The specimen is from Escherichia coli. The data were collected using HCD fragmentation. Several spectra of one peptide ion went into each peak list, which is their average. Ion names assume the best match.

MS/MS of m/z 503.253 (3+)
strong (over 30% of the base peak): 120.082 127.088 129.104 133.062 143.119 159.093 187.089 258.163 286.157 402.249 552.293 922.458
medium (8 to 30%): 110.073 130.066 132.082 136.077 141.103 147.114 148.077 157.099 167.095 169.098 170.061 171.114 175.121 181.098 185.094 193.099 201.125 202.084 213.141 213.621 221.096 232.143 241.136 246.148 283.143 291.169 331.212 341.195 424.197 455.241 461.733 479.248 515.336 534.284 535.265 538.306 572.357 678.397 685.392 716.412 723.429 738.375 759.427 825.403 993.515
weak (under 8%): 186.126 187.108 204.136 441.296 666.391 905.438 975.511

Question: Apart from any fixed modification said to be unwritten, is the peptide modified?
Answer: Yes. What should be reported: carbamidomethylation on H11.

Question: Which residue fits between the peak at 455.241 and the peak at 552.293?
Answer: They sit 97.052 apart, and that matches proline (P) (residue mass 97.053).

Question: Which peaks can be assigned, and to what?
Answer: 147.114 y1 +K, 341.195 y2 +H[+57.0215], 455.241 y3 +N, 552.293 y4 +P, 738.375 y5 +W, 825.403 y6 +S, 922.458 y7 +P, 461.733 y7^2+, 286.157 b2 +VW, 129.104 y1-18, 534.284 y4-18, 535.265 y4-17, 905.438 y7-17, 258.163 a2, 110.073 imm. H, 159.093 imm. W

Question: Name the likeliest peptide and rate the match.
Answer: VWVSNPSWPNH[+57.0215]K, strong; or VWVSNPSWPNHK[+57.0215], very weak
Too few site-determining ions to place the modification firmly.

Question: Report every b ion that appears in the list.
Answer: b2.

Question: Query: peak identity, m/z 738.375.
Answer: Identity of m/z 738.375: y5 - the last 5 residues (WPNHK), charge 1+.

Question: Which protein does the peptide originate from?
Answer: Aspartate aminotransferase (aspC, P00509), residues 123 to 134.